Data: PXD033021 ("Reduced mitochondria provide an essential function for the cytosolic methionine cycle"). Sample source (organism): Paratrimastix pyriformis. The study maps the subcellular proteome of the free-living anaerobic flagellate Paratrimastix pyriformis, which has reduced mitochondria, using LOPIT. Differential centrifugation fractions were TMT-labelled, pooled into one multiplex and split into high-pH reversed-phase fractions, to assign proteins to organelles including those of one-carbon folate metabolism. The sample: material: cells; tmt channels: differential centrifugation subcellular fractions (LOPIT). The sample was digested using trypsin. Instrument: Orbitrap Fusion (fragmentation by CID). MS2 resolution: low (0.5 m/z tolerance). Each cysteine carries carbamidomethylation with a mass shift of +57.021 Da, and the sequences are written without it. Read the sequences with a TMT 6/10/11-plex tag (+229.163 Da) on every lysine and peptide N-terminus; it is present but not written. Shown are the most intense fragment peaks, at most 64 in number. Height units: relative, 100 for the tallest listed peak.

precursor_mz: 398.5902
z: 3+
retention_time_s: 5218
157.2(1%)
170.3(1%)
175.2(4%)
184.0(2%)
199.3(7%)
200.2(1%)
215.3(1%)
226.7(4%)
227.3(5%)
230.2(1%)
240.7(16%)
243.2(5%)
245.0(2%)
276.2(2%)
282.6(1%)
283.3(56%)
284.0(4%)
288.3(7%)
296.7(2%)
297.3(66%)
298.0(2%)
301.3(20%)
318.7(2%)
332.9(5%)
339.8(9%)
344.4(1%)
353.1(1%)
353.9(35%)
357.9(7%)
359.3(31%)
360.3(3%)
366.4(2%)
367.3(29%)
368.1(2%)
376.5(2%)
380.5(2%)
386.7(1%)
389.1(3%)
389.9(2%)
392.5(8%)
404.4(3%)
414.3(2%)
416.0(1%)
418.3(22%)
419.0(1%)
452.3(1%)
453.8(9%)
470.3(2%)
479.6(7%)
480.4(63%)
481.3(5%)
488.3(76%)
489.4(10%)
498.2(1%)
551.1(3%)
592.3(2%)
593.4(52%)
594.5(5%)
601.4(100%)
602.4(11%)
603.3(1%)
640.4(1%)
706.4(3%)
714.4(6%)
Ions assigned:
175.2,y1
240.7,b2(2+)
288.3,y2
297.3,b3(2+)
301.3,y5(2+)
353.9,b4(2+)
357.9,y6(2+)
359.3,y3
360.3,y3+i
367.3,b1
368.1,b1+i
414.3,y7(2+)
418.3,b5(2+)
453.8,b6(2+)
480.4,b2
481.3,b2+i
488.3,y4
489.4,y4+i
593.4,b3
594.5,b3+i
601.4,y5
602.4,y5+i
Candidate sequences:
1) HLLLEALR, probability 99%
Modifications: only the fixed ones | Elemental formula: C52[13C]4H97N14[15N]O13 | Protein match: ER lumen protein-retaining receptor (PAPYR_10875, A0ABQ8U4Z8) | Protein positions: 335-342 | Taxon: Paratrimastix pyriformis | Order not shown by the fragments: none